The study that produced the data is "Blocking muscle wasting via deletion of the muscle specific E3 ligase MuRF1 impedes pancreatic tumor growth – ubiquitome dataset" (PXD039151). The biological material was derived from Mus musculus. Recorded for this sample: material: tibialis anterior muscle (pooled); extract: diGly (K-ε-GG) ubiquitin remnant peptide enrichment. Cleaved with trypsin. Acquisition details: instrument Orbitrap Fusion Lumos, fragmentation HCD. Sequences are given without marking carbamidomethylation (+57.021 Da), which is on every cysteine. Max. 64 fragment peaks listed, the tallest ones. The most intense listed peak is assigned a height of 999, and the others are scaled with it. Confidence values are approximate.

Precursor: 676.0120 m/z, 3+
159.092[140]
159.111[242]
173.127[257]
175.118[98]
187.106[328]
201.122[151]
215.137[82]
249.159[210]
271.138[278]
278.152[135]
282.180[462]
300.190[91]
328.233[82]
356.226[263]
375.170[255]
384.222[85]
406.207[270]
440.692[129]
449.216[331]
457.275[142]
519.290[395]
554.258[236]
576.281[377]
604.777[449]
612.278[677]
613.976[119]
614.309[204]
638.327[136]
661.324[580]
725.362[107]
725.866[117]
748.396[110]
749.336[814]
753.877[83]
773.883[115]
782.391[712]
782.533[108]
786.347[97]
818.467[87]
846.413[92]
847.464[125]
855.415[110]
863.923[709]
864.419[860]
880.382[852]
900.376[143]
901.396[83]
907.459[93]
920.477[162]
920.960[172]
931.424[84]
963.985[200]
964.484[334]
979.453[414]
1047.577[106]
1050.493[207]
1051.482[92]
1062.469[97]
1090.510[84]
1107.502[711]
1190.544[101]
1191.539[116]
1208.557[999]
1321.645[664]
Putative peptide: VSIYK[GG]LTGAVMHYGNMK
Confidence: 99%
Close rivals: none in contention
Modified residues: a diglycine remnant of ubiquitin on K5
Formula: C90H144N24O25S2
Calculated monoisotopic mass: 2025.0176 Da
Error: -1.7 ppm
Matched intensity: 85%
Cleavages seen: 14 of 16
Precursor neutral mass: 2025.014 Da
Order not shown by the fragments: G14-N15, M16-K17
Annotated peaks: 1208.557: y(11)+, 864.419: y(14)++ M+1, 880.382: y(7)+, 749.336: y(6)+, 782.391: y(13)++, 1107.502: y(10)+, 863.923: y(14)++, 612.278: y(5)+, 1321.645: y(12)+, 661.324: y(12)++, 282.180: b(3)-H2O+, 604.777: y(11)++, 979.453: y(8)+, 519.290: internal IYK[GG], 576.281: y(14)+++, 964.484: y(16)++ M+1, 449.216: y(4)+, 187.106: b(2)+, 406.207: internal YK[GG], 356.226: internal K[GG]L, 173.127: internal SI-CO, 375.170: y(6)++, 159.111: a(2)+, 554.258: y(10)++, 1050.493: y(9)+, 614.309: y(15)+++ M+1, 963.985: y(16)++, 920.477: y(15)++, 201.122: internal SI, 457.275: internal K[GG]LT, 278.152: y(2)+, 440.692: y(7)++, 613.976: y(15)+++, 1191.539: y(11)-NH3+, 773.883: y(13)-NH3++, 855.415: y(14)-NH3++, 1047.577: b(9)+, 1190.544: y(11)-H2O+, 300.190: b(3)+, 818.467: b(6)+, 328.233: internal K[GG]L-CO, 215.137: internal LT